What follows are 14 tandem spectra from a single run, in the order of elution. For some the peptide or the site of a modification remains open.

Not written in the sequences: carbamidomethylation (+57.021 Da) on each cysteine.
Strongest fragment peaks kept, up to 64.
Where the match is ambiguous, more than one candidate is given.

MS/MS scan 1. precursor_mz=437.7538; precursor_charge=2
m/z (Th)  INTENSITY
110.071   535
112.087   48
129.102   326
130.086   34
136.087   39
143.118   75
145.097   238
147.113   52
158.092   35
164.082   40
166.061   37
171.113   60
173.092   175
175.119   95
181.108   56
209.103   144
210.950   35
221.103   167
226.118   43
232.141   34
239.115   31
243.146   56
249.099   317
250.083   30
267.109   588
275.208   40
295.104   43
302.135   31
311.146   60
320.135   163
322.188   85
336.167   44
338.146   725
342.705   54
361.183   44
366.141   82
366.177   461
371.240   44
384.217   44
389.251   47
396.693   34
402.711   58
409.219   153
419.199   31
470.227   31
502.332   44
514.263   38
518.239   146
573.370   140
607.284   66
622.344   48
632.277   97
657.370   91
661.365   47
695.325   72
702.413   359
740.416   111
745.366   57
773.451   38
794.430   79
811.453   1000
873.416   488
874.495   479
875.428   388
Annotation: y1 +K (147.113); y2 +K (275.208); y3 +N (389.251); y4 +I (502.332); y5 +A (573.370); y6 +E (702.413); y7 +A (773.451); b2 +TA (173.092); b3 +E (302.135); y1-H2O (129.102); y1-NH3 (130.086); y3-H2O (371.240); y6-H2O 2+ (342.705); a2 (145.097); parent (874.495)
Peptide matches: {"TAEAINKK": 0.90}
Neutral mass: 873.493 Da
Order not fixed by the main ion series: none

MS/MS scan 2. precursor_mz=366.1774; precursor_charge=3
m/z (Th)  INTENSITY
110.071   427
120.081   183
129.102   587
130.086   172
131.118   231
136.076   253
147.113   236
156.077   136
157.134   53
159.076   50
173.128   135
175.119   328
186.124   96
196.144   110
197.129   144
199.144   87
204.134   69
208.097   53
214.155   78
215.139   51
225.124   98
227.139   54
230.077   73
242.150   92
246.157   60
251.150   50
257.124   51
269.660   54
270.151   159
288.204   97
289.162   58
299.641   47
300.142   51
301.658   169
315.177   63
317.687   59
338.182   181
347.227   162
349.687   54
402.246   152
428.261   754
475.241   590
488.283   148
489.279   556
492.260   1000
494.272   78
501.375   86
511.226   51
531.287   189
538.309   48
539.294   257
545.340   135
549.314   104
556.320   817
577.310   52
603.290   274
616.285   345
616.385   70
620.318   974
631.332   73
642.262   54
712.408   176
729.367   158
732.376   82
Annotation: y1 +R (175.119); y2 +Y (338.182); y4 +VG (494.272); y5 +H (631.332); y6 +T (732.376); imm. H (110.071); imm. Y (136.076)
Peptide matches: {"YSNTHVGYR": 0.80}
Neutral mass: 1095.510 Da

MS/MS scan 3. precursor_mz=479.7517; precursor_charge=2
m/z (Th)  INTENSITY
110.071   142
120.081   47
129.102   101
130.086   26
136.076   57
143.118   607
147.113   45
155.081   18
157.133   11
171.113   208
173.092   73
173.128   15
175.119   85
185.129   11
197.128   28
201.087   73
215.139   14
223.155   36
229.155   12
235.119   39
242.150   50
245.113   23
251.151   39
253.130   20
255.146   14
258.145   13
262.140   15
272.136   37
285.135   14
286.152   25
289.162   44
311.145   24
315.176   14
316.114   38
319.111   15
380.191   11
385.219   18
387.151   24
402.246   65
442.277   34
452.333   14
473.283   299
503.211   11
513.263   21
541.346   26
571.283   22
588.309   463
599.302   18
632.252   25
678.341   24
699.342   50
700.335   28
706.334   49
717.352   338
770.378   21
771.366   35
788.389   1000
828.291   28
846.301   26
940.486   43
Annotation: y1 +R (175.119); y2 +N (289.162); y3 +L (402.246); y4 +A (473.283); y5 +D (588.309); y6 +E (717.352); y7 +A (788.389); b2 +GI (171.113); b3 +A (242.150); y2-NH3 (272.136); y3-NH3 (385.219); y5-NH3 (571.283); y6-H2O (699.342); y7-H2O (770.378); y7-NH3 (771.366); a2 (143.118); int IA-CO (157.133); int AE-CO (173.092); int IA (185.129); int AE (201.087); int AED (316.114); int AEDA (387.151)
Peptide matches: {"GIAEDALNR": 0.99}
Neutral mass: 957.489 Da
Order not fixed by the main ion series: G1-I2

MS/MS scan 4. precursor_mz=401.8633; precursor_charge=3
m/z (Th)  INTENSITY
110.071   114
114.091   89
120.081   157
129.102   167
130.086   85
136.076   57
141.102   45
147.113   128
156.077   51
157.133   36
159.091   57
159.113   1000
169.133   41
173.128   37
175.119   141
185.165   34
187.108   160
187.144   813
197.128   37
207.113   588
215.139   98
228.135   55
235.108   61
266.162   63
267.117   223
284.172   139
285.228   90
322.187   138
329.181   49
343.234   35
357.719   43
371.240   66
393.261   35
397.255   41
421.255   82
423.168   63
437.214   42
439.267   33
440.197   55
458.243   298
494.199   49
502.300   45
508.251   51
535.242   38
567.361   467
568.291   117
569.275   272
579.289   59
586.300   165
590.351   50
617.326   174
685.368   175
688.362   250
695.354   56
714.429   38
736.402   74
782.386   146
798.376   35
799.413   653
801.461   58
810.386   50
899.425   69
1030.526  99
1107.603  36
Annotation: y1 +R (175.119); y2 +F (322.187); y3 +D (437.214); y4 +A (508.251); y5 +A (579.289); b5-H2O (494.199); imm. H (110.071); imm. F (120.081)
Peptide matches: {"EHASSLAADFR": 0.70}
Neutral mass: 1202.568 Da

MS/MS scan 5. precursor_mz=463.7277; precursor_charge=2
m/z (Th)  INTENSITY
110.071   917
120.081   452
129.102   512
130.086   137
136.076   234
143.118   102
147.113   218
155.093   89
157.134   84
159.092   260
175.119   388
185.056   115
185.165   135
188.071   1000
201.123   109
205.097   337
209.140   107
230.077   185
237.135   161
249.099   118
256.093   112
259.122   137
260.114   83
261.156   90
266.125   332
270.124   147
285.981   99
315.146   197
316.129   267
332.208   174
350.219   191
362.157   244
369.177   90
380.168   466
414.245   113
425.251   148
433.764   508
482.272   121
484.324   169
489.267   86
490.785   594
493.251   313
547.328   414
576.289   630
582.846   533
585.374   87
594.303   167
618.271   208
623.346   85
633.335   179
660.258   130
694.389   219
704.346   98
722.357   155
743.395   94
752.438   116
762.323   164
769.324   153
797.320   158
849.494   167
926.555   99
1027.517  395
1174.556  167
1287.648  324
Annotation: y1 +W (205.097); b2 +HQ (266.125); b3 +N (380.168); b4 +L (493.251); b5 +T (594.303); b6 +Q (722.357); y2-H2O (315.146); y2-NH3 (316.129); b2-NH3 (249.099); b3-H2O (362.157); b5-H2O (576.289); b6-H2O (704.346); imm. H (110.071); imm. W (159.092)
Peptide matches: {"HQNLTQW": 0.98}
Neutral mass: 925.441 Da
Order not fixed by the main ion series: H1-Q2

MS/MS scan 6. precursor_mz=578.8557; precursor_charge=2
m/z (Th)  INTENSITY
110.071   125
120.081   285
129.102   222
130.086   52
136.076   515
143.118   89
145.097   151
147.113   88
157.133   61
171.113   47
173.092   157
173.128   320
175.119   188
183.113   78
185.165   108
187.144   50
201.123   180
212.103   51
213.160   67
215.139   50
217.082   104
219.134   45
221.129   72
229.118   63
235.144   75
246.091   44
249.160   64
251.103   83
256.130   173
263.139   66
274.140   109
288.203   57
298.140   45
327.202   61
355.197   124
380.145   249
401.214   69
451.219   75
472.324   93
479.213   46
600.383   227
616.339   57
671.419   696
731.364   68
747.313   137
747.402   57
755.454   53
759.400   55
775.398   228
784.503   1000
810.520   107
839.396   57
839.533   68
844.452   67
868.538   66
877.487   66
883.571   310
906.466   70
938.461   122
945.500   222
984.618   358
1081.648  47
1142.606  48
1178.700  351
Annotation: y1 +R (175.119); y2 +I (288.203); y4 +AI (472.324); y5 +Q (600.383); y6 +A (671.419); y7 +L (784.503); y8 +V (883.571); y9 +T (984.618); b2 +TA (173.092); b3 +T (274.140); b3-H2O (256.130); b4-H2O (355.197); a2 (145.097)
Peptide matches: {"TATVLAQAIIR": 0.99}
Neutral mass: 1155.697 Da
Order not fixed by the main ion series: T1-A2, A8-I9

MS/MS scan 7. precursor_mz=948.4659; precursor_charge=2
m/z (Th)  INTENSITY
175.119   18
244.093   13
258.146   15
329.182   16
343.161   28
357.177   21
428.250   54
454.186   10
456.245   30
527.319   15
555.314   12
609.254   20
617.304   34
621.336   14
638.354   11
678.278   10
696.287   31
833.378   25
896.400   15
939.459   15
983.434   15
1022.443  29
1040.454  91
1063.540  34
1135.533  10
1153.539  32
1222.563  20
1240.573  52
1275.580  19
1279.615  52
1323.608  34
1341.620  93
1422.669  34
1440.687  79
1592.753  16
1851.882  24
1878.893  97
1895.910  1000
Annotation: y1 +R (175.119); y5 (621.336); y9 (1063.540); y11 +TD (1279.615); b5 (617.304); b7 +TD (833.378); b11 (1275.580); b14 +FVA (1592.753); parent-H2O 2+ (939.459); parent (1895.910)
Peptide matches: {"RFPTDTDAELEFVAER": 0.85}
Neutral mass: 1894.917 Da
Order not fixed by the main ion series: R1-D5, T6-D7, A8-E11, F12-A14

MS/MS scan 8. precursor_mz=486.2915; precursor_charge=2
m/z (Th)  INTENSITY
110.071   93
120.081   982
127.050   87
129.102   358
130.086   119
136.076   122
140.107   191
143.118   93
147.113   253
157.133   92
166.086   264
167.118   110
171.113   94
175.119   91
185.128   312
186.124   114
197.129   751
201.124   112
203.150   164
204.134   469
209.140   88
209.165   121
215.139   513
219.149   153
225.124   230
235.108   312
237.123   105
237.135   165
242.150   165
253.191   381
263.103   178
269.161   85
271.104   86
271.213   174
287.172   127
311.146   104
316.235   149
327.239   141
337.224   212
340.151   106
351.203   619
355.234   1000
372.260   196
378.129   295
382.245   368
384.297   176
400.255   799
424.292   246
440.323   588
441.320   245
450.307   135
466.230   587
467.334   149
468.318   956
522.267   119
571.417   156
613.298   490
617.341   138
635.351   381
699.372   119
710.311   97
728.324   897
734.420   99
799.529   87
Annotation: y1 +K (147.113); y5 (571.417); y7 +DL (799.529); y1-H2O (129.102); y1-NH3 (130.086)
Peptide matches: {"GDDLVILVK": 0.55}
Neutral mass: 970.568 Da

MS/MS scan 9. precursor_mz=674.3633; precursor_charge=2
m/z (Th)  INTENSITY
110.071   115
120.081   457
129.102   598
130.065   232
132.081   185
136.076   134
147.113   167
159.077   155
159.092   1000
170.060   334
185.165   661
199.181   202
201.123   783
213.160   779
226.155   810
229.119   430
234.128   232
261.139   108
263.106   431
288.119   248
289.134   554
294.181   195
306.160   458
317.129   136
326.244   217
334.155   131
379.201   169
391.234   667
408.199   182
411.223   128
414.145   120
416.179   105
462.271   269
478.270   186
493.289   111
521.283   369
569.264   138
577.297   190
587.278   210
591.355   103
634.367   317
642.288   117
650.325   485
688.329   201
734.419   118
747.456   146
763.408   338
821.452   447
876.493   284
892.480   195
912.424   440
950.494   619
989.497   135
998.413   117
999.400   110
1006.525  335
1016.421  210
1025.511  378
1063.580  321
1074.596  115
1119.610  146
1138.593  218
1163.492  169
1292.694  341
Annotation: y1 +K (147.113); y3 +MT (379.201); y4 +V (478.270); y5 +I (591.355); y8 +SDV (892.480); y9 +N (1006.525); y10 +L (1119.610); b2 +DL (229.119); y1-H2O (129.102); y9-NH3 (989.497); a2 (201.123)
Peptide matches: {"DLLNSDVIVMTK": 0.90}
Neutral mass: 1346.712 Da
Order not fixed by the main ion series: D1-L2, S5-V7, M10-T11

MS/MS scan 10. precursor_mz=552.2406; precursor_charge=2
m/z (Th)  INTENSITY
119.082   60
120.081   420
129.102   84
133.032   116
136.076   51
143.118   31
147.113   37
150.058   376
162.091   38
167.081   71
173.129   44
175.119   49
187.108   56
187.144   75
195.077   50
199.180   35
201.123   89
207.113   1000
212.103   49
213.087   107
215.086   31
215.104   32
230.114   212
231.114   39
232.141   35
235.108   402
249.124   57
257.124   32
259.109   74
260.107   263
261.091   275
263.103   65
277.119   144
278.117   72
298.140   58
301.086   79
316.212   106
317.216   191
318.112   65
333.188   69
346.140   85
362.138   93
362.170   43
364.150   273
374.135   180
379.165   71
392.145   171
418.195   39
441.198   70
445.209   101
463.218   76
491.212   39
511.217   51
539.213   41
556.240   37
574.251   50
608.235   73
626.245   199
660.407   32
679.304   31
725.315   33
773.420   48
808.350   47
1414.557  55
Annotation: y1 +M (150.058); y2 +Q (278.117); y3 +T (379.165); b2 +SF (235.108); b3 +E (364.150); b4 +F (511.217); b5 +D (626.245); b6 +V (725.315); y2-H2O (260.107); y2-NH3 (261.091); y3-NH3 (362.138); b3-H2O (346.140); b5-H2O (608.235); b7-H2O (808.350); a2 (207.113); int VT-CO (173.129); int DV-CO (187.108); int VT (201.123); int TQ-H2O (212.103); int DV (215.104); int TQ (230.114); int FE-CO (249.124); int FE-H2O (259.109); int FD (263.103); int FE (277.119); int FDV (362.170); int EFD-H2O (374.135); int EFD (392.145); int FDVT (463.218); int EFDV (491.212); int FEFD (539.213); imm. F (120.081)
Peptide matches: {"SFEFDVTQM": 0.99}
Neutral mass: 1102.467 Da
Order not fixed by the main ion series: S1-F2

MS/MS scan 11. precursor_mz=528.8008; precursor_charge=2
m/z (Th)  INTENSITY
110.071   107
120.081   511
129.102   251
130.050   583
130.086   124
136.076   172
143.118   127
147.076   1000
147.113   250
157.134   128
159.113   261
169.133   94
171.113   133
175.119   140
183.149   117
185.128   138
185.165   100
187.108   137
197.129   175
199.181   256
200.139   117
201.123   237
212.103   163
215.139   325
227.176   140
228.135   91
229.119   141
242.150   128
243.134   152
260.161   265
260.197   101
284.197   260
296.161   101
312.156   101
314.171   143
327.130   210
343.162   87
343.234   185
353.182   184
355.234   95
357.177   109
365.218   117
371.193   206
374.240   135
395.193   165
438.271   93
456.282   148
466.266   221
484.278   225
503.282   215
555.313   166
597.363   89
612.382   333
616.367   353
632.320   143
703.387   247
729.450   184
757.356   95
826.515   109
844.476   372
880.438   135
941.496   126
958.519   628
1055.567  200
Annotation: y1 +Q (147.076); y2 +I (260.161); b2 +EI (243.134); b3 +A (314.171); b4 +G (371.193); b5 +L (484.278); b6 +I (597.363); y1-NH3 (130.050); y2-H2O (242.150); y5-H2O (555.313); b3-H2O (296.161); b4-H2O (353.182); b5-H2O (466.266); a2 (215.139); a5 (456.282); int GLI (284.197); int IAGL (355.234)
Peptide matches: {"EIAGLIAEIQ": 0.99}
Neutral mass: 1055.587 Da
Order not fixed by the main ion series: E1-I2, A7-E8

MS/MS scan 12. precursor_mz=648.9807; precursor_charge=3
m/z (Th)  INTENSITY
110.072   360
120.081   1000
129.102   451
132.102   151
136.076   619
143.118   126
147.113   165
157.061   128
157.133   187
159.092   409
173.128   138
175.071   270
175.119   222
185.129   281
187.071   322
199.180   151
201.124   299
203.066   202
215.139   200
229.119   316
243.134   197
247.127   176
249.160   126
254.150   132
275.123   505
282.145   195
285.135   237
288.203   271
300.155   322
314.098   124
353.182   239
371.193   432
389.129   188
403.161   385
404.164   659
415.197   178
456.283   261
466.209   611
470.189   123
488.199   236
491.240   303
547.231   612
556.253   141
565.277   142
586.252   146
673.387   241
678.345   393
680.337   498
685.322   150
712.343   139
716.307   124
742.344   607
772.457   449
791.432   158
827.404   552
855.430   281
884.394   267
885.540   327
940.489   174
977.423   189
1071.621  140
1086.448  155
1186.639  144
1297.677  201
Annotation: y1 +K (147.113); y4 +EYM(+15.99) (586.252); y5 +V (685.322); y6 +G (742.344); y7 +L (855.430); b2 +AL (185.129); b9 (977.423); y1-H2O (129.102); y6-CH4SO (678.345); y7-CH4SO (791.432); a2 (157.133); imm. Y (136.076)
Peptide matches: {"ALYNDAVDDILGVEYM(+15.99)K": 0.90}
Neutral mass: 1943.920 Da
Order not fixed by the main ion series: A1-L2, Y3-D9, E14-M16

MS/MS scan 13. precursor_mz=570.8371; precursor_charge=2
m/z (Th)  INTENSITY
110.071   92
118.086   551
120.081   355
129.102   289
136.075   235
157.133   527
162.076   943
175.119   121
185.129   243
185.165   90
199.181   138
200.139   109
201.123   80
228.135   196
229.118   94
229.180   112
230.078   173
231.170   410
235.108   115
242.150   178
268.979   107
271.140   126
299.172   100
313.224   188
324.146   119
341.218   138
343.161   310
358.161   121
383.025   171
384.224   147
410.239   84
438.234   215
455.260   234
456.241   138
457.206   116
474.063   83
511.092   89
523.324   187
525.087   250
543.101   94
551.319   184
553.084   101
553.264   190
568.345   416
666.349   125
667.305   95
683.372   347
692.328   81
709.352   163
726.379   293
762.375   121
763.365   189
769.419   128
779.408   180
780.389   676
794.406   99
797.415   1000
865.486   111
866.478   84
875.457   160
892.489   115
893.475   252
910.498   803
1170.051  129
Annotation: y1 +V (118.086); y2 +L (231.170); b2 +AL (185.129); b3 +G (242.150); b4 +V (341.218); b5 +N (455.260); b6 +I (568.345); b7 +D (683.372); b8 +N (797.415); b9 +L (910.498); b5-NH3 (438.234); b6-NH3 (551.319); b7-NH3 (666.349); b8-H2O (779.408); b8-NH3 (780.389); b9-H2O (892.489); b9-NH3 (893.475); a2 (157.133); a4 (313.224); a8 (769.419); int NI-CO (200.139); int ID-CO (201.123); int NI (228.135); int ID (229.118); int DN (230.078); int GVN (271.140); int NID (343.161); int LGVN (384.224); int IDNL (456.241); int NIDN (457.206)
Peptide matches: {"ALGVNIDNLLV": 0.99}
Neutral mass: 1139.660 Da
Order not fixed by the main ion series: A1-L2

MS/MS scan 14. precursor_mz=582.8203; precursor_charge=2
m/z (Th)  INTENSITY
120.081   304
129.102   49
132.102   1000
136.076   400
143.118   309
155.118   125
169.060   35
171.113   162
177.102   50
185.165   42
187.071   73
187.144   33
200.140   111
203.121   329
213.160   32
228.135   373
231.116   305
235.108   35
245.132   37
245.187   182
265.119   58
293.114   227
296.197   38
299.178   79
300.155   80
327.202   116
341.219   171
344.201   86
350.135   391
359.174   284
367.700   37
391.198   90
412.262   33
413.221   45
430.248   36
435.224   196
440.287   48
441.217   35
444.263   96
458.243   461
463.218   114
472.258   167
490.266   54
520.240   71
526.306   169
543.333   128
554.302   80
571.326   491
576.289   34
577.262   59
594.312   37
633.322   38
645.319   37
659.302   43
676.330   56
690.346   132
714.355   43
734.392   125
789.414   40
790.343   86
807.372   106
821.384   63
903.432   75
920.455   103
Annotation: y1 +L (132.102); y2 +L (245.187); y5 +YEG (594.312); b2 +VM (231.116); b3 +I (344.201); b4 +N (458.243); b5 +I (571.326); b6 +Y (734.392); b8 +EG (920.455); b4-NH3 (441.217); b5-NH3 (554.302); b8-NH3 (903.432); a2 (203.121); a4 (430.248); a5 (543.333); int GL-CO (143.118); int EG-H2O (169.060); int GL (171.113); int EG (187.071); int IN-CO (200.140); int IN (228.135); int MI (245.132); int YE-CO (265.119); int YE (293.114); int EGL (300.155); int INI (341.219); int YEG (350.135); int MIN (359.174); int NIY (391.198); int IYEG (463.218); int MINI (472.258); int NIYE (520.240); imm. Y (136.076)
Peptide matches: {"VMINIYEGLL": 0.99}
Neutral mass: 1163.626 Da
Order not fixed by the main ion series: V1-M2, E7-G8

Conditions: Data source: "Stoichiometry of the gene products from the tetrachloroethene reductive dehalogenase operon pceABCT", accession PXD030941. Sonication lysis, ultracentrifugation into soluble and membrane fractions, RapiGest, reduction/alkylation, Trypsin/LysC digestion, C18 stage tip; nanoLC C18 150 min gradient on Orbitrap Exploris 480, DDA top10 HCD. Digestion protease: trypsin. The data come from Orbitrap Exploris 480.